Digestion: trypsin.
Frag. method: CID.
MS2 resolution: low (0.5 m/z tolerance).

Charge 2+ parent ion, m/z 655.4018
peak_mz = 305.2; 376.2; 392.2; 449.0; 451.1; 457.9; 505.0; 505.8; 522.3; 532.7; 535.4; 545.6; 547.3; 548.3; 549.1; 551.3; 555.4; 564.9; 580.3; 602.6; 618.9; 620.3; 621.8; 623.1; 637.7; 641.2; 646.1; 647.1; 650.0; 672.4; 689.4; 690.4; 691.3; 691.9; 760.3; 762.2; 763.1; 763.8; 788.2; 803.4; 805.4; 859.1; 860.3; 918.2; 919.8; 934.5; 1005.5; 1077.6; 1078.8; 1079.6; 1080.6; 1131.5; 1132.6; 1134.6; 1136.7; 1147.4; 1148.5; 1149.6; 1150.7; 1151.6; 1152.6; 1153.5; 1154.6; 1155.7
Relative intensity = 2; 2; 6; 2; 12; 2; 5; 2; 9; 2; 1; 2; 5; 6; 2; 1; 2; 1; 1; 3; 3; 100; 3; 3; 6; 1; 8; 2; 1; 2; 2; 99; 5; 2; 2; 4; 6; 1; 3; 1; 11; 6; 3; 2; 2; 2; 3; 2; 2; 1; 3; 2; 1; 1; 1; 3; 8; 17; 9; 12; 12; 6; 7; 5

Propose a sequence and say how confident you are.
{"(+304.21)-SIDPAAK(+304.21)": "95%"}

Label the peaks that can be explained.
522.3,y2+ +AK(+304.21)
690.4,y4+ +PA
805.4,y5+ +D
392.2,b1+ +(+304.21)-S
620.3,b3+ +ID
672.4,y4-H2O+
451.1,y1+ or y6-H2O++
691.3,y4+ isotope

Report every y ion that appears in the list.
y2, y4 and y5.